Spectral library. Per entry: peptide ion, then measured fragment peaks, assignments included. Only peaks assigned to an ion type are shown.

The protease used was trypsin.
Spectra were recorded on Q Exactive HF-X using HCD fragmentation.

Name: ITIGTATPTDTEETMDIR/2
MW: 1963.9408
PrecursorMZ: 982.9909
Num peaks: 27
175.122 7 y1
187.146 9 a2
197.131 8 b2-H2O
215.142 16 b2
272.165 6 int(TIG)
288.207 34 y2
310.217 7 b3-H2O
331.166 6 int(GTAT)
468.289 6 b5-H2O
539.326 11 b6-H2O
557.341 5 b6
635.330 5 y5
640.377 12 b7-H2O
654.300 9 y11²⁺
658.388 4 b7
704.831 5 y12²⁺
764.370 4 y6
866.922 5 y16-H2O²⁺
973.987 5 p-H2O²⁺
994.464 10 y8
1109.496 5 y9
1210.544 4 y10
1307.597 100 y11
1408.646 30 y12
1479.689 14 y13
1580.730 5 y14
1637.762 10 y15
ID confidence: 99%

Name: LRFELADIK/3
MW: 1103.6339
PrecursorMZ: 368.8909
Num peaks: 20
102.057 14 Imm-E
120.083 49 Imm-F
127.089 10 b2-NH3²⁺
129.104 34 y1-H2O
130.089 25 y1-NH3
147.115 61 y1
242.190 9 y2-H2O
253.169 38 b2-NH3
260.200 89 y2
270.196 33 b2
273.660 10 b4²⁺
300.160 15 int(LAD)
375.229 23 y3
417.267 15 b3
433.227 10 int(RFE)
446.267 49 y4
518.317 25 a4
546.311 100 b4
559.354 16 y5
659.396 18 b5
ID confidence: 99%

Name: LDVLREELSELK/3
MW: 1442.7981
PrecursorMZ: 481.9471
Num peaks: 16
102.057 21 Imm-E
129.104 27 y1-H2O
130.088 20 y1-NH3
147.115 38 y1
201.126 28 a2
229.122 26 b2
242.189 4 y2-H2O
260.201 33 y2
476.278 7 y4
502.282 6 y8²⁺
558.825 30 y9²⁺
608.359 70 y10²⁺
656.870 9 y11-H2O²⁺
665.874 100 y11²⁺
855.464 5 b7
1184.630 8 b10
ID confidence: 99%